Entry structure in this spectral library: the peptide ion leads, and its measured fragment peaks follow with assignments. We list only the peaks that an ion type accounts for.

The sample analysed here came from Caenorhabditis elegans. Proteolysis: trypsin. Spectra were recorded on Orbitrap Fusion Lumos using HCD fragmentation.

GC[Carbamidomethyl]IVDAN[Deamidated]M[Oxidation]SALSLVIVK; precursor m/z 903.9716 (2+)
m/z = 129.103 RelativeIntensity = 128 id = y1-H2O
m/z = 147.114 RelativeIntensity = 161 id = y1
m/z = 218.060 RelativeIntensity = 999 id = b2
m/z = 246.182 RelativeIntensity = 110 id = y2
m/z = 331.145 RelativeIntensity = 616 id = b3
m/z = 359.267 RelativeIntensity = 144 id = y3
m/z = 458.334 RelativeIntensity = 132 id = y4
m/z = 658.454 RelativeIntensity = 129 id = y6
m/z = 771.530 RelativeIntensity = 127 id = y7
m/z = 929.612 RelativeIntensity = 220 id = y9
m/z = 1076.634 RelativeIntensity = 119 id = y10
m/z = 1127.676 RelativeIntensity = 250 id = y11-CH4SO
m/z = 1191.661 RelativeIntensity = 264 id = y11
m/z = 1262.693 RelativeIntensity = 193 id = y12
m/z = 1313.739 RelativeIntensity = 246 id = y13-CH4SO
m/z = 1377.722 RelativeIntensity = 346 id = y13
m/z = 1412.808 RelativeIntensity = 127 id = y14-CH4SO
m/z = 1476.805 RelativeIntensity = 167 id = y14
Estimated confidence: confident